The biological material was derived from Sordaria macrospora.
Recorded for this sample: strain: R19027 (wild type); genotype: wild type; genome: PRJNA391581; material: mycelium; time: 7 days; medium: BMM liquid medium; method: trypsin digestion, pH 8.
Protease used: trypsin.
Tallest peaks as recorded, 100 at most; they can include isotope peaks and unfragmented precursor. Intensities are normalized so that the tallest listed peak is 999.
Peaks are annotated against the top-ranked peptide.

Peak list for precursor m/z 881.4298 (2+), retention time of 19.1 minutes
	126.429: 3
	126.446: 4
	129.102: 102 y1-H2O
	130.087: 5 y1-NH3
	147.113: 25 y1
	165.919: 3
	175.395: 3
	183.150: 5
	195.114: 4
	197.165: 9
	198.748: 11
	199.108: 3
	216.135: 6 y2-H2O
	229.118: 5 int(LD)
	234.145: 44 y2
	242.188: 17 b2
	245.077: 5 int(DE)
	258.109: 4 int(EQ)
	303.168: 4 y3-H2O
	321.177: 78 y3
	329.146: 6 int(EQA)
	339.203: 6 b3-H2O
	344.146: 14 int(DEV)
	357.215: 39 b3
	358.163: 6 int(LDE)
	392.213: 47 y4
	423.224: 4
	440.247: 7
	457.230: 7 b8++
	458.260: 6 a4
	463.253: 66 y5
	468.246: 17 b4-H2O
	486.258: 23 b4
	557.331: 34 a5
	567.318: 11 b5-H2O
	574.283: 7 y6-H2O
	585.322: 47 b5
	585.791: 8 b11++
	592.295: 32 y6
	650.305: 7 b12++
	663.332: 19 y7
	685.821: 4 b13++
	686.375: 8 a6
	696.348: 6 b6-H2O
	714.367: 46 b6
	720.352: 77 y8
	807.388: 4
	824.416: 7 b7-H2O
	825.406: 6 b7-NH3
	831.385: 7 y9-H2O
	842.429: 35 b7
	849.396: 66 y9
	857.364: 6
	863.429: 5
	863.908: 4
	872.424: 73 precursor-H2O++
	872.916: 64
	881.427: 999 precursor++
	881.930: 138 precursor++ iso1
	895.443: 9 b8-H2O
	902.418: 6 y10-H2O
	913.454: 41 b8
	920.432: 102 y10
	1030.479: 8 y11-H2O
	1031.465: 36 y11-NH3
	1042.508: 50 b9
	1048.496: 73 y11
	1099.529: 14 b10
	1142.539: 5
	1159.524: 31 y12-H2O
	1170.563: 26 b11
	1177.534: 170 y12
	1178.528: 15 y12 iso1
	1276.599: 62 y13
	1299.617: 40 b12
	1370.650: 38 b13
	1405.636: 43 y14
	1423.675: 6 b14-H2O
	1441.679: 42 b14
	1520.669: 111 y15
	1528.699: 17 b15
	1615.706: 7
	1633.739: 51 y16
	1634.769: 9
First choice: KLDEVEQAEGAEAASSK
Posterior probability: 99%
Backbone bonds with an ion: 16 of 16; Protein match: Histone acetyltransferase type B catalytic subunit (SMACR_08892, A0A8S9A613); Protein positions: 480-496; Protein's organism: Sordaria macrospora; Neutral mass: 1760.845 Da; Order taken from the database: none